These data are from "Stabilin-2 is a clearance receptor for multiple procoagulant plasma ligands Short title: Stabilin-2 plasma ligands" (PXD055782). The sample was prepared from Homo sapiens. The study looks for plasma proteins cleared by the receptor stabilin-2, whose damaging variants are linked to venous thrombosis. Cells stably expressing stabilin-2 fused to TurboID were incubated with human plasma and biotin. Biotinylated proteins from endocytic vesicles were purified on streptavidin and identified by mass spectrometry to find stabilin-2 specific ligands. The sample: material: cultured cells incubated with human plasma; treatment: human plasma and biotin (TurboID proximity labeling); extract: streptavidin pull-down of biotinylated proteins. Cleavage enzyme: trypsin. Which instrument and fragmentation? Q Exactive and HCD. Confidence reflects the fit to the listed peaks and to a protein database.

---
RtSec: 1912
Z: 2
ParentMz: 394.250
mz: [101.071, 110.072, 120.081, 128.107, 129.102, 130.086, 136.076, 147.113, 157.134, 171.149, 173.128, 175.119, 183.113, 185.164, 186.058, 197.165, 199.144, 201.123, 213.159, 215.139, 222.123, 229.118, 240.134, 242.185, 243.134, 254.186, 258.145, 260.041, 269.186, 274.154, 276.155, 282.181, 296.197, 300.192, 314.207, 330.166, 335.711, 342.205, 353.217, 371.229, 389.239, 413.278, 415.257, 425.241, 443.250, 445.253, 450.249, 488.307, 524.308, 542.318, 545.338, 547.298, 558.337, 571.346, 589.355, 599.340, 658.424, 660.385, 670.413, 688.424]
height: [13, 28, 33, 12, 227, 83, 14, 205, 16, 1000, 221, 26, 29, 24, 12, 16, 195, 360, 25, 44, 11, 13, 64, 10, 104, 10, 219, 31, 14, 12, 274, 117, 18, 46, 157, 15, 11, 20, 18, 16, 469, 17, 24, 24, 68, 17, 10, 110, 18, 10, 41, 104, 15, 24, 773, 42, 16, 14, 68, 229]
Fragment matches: 147.113 y_1 +K, 276.155 y_2 +E, 389.239 y_3 +L, 488.307 y_4 +V, 589.355 y_5 +T, 688.424 y_6 +V, 199.144 b_2 +VV, 300.192 b_3 +T, 129.102 y_1-H2O, 130.086 y_1-NH3, 258.145 y_2-H2O, 371.229 y_3-H2O, 571.346 y_5-H2O, 670.413 y_6-H2O, 335.711 y_6-H2O++, 282.181 b_3-H2O, 171.149 a_2, 173.128 int(VT-CO), 183.113 int(VT-H2O), 185.164 int(VL-CO), 201.123 int(VT), 213.159 int(VL), 215.139 int(LE-CO), 243.134 int(LE), 296.197 int(TVL-H2O), 314.207 int(TVL), 342.205 int(VLE), 413.278 int(VTVL), 443.250 int(TVLE)
Possible peptides: {"VVTVLEK": 0.99}
Modified residues: none | Formula: C36H66N8O11 | Share of listed intensity explained: 88% | Cleavages seen: 6 of 6 | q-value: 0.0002 | Source protein: Biotin--protein ligase (HLCS, P50747) | Position in protein: 640-646 | Neutral mass: 786.485 Da | Residues whose order the peaks leave open: none